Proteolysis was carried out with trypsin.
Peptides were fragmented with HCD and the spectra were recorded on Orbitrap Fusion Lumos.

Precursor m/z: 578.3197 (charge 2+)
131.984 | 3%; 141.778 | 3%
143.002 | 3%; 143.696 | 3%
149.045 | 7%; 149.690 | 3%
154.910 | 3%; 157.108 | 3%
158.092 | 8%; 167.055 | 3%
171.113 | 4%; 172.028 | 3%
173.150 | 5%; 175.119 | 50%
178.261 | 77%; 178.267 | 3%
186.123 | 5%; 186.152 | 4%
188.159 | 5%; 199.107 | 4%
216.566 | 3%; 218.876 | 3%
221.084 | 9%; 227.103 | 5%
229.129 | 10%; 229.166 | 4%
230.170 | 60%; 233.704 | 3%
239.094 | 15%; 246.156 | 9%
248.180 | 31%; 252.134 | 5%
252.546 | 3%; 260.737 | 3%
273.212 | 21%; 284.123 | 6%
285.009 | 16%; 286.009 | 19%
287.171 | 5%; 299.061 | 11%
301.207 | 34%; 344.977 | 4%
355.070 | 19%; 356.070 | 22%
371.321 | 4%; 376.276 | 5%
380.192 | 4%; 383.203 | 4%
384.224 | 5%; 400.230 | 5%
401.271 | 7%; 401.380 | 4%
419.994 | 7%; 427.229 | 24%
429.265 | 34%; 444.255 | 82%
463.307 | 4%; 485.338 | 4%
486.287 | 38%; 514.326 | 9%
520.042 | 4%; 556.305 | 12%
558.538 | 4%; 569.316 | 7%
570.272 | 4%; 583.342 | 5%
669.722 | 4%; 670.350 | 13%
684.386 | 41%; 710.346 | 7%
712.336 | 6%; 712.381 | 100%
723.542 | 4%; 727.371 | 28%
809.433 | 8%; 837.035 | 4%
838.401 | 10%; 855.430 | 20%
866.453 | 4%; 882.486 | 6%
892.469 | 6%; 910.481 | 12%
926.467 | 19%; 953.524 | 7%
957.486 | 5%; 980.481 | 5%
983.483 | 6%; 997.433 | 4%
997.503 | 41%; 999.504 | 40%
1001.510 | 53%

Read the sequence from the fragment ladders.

The precursor at m/z 578.3197, charge 2+, has a neutral mass of 1154.625 Da.

We read the y series from the C-terminus, starting from water plus a proton (19.018):
y1 175.119: +156.101 = R
y2 246.156: +71.037 = A
y4 444.255: +198.099 = perhaps P + T (order unknown)
y6 670.350: +226.095 = perhaps E + P (order unknown)
y7 727.371: +57.021 = G
y8 855.430: +128.059 = Q
Going from the last y ion to the whole peptide (MH+): 300.20 = A with the terminal +229.16

b ions: N-terminus first, starting mass one proton (1.007):
b1 301.207: +300.200 = A with the terminal +229.16
b2 429.265: +128.058 = Q
b3 486.287: +57.022 = G
b4 583.342: +97.055 = P
b5 712.381: +129.039 = E
b6 809.433: +97.052 = P
b7 910.481: +101.048 = T
Remaining mass between the last b ion and MH+ - H2O: 227.14 = perhaps A + R, or L/I + N, or Q + V (order unknown)

Calculated mass 1154.625 Da; matched peptide (tmt)-AQGPEPTAR.

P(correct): 0.99
Matched peaks:
  712.38 b5
  444.26 y4
  230.17 cleaved tag
  175.12 y1
  684.39 a5
  486.29 b3
  301.21 b1
  429.27 b2
  727.37 y7
  427.23 y4-NH3
  273.21 a1
  855.43 y8
  670.35 y6
  910.48 b7
  838.40 y8-NH3
  229.13 y2-NH3
  246.16 y2
  809.43 b6
  158.09 y1-NH3
  710.35 y7-NH3
  401.27 a2
  569.32 p-H2O++
  882.49 a7
  892.47 b7-H2O
  284.12 int. GPE
  583.34 b4
  227.10 int. PE
  171.11 int. PT-CO
  199.11 int. PT
  157.11 y1-H2O